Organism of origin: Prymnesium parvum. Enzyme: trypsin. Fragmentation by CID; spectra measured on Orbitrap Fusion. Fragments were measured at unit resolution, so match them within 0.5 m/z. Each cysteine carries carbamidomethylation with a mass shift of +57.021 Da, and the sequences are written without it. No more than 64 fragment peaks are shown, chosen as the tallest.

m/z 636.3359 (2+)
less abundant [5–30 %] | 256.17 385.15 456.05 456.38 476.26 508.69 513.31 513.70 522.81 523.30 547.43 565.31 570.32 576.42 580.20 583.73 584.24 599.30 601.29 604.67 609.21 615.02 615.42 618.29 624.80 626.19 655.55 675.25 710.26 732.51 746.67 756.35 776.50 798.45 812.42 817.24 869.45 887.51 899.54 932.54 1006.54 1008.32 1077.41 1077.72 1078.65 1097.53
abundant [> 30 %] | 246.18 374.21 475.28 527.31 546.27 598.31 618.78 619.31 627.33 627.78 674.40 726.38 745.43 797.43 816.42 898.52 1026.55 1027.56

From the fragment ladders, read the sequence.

Precursor m/z = 636.3359, charge = 2+, neutral mass = 1270.657 Da.

Beginning at water plus a proton (19.018), read the y ions from the C-terminus:
y2 246.18: +227.16 = a gap, perhaps A + R, or K/Q + V, or L/I + N
y3 374.21: +128.03 = K/Q
y4 475.28: +101.07 = T
y5 546.27: +70.99 = A
y6 674.40: +128.13 = K/Q
y7 745.43: +71.03 = A
y8 816.42: +70.99 = A
y9 887.51: +71.09 = A
Gap from the last y ion to MH+: 384.15 = a gap that this step does not resolve

The b ions, taken from the N-terminus, build up from a proton (1.007):
b 256.17: +255.16 = a gap, perhaps R + V
b 385.15: +128.98 = E
b 456.38: +71.23 = A
b 527.31: +70.93 = A
b 598.31: +71.00 = A
b 726.38: +128.07 = K/Q
b 797.43: +71.05 = A
b 898.52: +101.09 = T
b 1026.55: +128.03 = K/Q
b 1097.53: +70.98 = A
MH+ - H2O - last b ion: 156.12 = R

That gives [gap 255.16]EAAA(K/Q)AT(K/Q)AR; these steps do not settle the rest.

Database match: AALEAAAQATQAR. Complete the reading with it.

AAL accounts for the 255.16 gap (calc. 255.158).
Peptide mass: 1270.663 Da (calculated).

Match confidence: 0.99
Peak identities:
* 246.18 = y_2
* 256.17 = b_3
* 374.21 = y_3
* 385.15 = b_4
* 456.38 = b_5
* 475.28 = y_4
* 476.26 = y_4+i
* 527.31 = b_6
* 546.27 = y_5
* 547.43 = y_5+i
* 565.31 = y_11^2
* 570.32 = a_7
* 598.31 = b_7
* 599.30 = b_7+i
* 627.33 = precursor-H2O^2
* 674.40 = y_6
* 675.25 = y_6+i
* 726.38 = b_8
* 745.43 = y_7
* 797.43 = b_9
* 816.42 = y_8
* 817.24 = y_8+i
* 869.45 = y_9-H2O
* 887.51 = y_9
* 898.52 = b_10
* 899.54 = b_10+i
* 1026.55 = b_11
* 1027.56 = b_11+i
* 1097.53 = b_12